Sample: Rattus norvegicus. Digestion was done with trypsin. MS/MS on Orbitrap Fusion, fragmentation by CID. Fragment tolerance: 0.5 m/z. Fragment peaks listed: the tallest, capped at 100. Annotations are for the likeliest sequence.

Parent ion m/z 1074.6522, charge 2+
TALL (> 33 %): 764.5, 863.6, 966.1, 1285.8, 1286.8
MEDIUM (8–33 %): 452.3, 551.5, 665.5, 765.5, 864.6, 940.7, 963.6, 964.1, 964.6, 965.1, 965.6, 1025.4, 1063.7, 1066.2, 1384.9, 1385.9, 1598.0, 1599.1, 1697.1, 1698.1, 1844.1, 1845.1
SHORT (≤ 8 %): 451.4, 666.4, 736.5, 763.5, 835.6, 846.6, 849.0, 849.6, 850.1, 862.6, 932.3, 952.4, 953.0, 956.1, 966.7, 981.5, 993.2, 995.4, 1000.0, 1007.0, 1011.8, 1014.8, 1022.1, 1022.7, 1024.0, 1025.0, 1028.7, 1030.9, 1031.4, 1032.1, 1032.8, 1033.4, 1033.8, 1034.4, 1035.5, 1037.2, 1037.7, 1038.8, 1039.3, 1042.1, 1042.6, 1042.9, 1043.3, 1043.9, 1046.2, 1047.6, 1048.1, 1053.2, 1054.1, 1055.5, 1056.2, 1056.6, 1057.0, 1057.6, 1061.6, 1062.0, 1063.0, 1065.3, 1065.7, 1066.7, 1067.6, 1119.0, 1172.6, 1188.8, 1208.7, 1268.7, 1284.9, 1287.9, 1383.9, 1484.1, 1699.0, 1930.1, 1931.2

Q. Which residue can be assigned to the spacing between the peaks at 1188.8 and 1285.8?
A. The spacing of 97.0 matches proline (P), whose residue mass is 97.1.

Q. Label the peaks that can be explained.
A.
y1+ 451.4
b1+ 452.3
b2+ 551.5
b3+ 665.5
b3+ isotope 666.4
a4+ 736.5
b4+ 764.5
b4+ isotope 765.5
a5+ 835.6
b5-NH3+ 846.6
y10++ 849.0
b5+ 863.6
b5+ isotope 864.6
y3+ 940.7
prec-H2O++ 1065.7
y5+ 1188.8
b8+ 1208.7
y6+ 1285.8
y6+ isotope 1286.8
y7+ 1384.9
y7+ isotope 1385.9
y8+ 1484.1
y9+ 1598.0
y9+ isotope 1599.1
y10+ 1697.1
b10+ 1698.1
b10+ isotope 1699.0

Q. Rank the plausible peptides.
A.
1. [iTRAQ8plex]-FVNVVPTFGK[iTRAQ8plex]K[iTRAQ8plex] (very strong, 99%)

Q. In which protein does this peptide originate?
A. Small ribosomal subunit protein eS30 (Fau, P62864), residues 42 to 52 (not unique: other genes encoding it, 2).